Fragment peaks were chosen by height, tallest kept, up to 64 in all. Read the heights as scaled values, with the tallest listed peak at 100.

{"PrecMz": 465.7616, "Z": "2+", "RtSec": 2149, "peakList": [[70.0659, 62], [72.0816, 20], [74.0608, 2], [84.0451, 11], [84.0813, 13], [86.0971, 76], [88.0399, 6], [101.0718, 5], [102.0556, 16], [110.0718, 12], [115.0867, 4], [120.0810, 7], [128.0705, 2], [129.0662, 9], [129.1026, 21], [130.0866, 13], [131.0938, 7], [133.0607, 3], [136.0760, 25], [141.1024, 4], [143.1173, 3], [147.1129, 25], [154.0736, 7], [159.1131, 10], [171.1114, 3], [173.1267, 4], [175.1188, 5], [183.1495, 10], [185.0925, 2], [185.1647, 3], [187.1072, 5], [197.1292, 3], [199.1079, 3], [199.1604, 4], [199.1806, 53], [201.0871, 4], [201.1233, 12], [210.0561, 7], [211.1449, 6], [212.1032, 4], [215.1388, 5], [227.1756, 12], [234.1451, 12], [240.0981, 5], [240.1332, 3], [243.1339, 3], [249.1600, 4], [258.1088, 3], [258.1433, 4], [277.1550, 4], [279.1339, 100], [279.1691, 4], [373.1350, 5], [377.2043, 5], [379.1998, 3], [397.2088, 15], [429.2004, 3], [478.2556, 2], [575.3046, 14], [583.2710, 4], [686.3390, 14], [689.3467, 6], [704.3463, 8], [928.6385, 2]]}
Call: LIEPTTEK [very strong, 99%]
Calculated monoisotopic mass: 929.5070 Da; Error: +1.8 ppm; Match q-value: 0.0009; Neutral mass: 929.509 Da; Order taken from the database: T6-E7
Peaks accounted for: immonium P at 70.0659, immonium T at 74.0608, immonium E-18 at 84.0451, immonium K-17 at 84.0813, immonium L/I at 86.0971, immonium E at 102.0556, y1-18 at 129.1026, y1-17 at 130.0866, y1 at 147.1129, a2 at 199.1806, b2 at 227.1756, y2-18 at 258.1433, y3 at 377.2043, int. EPTT at 429.2004, y4 at 478.2556, y5 at 575.3046, y6-18 at 686.3390, y6 at 704.3463

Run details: Species listed for the study: Caenorhabditis elegans and Homo sapiens. The enzyme used for digestion was trypsin. The instrument was Q Exactive HF, and the fragmentation method was HCD.